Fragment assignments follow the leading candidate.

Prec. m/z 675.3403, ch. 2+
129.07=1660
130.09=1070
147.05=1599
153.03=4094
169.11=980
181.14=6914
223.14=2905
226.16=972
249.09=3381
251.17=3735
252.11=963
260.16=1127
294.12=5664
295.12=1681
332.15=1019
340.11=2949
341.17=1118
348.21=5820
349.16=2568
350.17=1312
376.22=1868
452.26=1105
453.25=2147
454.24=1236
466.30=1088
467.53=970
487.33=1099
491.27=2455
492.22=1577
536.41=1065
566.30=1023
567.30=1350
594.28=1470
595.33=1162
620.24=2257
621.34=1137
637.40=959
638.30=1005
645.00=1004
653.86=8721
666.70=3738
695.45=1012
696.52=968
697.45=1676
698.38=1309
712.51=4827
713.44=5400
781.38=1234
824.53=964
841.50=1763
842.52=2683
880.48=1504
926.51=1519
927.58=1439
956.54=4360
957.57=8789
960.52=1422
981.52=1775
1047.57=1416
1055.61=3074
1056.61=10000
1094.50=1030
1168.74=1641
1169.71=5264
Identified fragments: 129.07 [a2], 332.15 [y2], 452.26 [b5-H2O], 491.27 [y8(2+)], 638.30 [b7-H2O], 666.70 [p-H2O(2+)], 781.38 [y6], 880.48 [y7], 981.52 [y8], 1094.50 [y9]
First choice: VGVLTVSDSC[+57.0215]FR[+10.0083]
How sure: 0.75
Not ruled out: nothing close

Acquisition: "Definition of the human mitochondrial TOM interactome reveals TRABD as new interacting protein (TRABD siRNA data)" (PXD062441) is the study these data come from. The sample was sourced from Homo sapiens. Digestion was done with trypsin. Fragment spectra were generated by HCD and measured on Orbitrap Ascend. Fragment masses are of low resolution, good to about 0.5 m/z.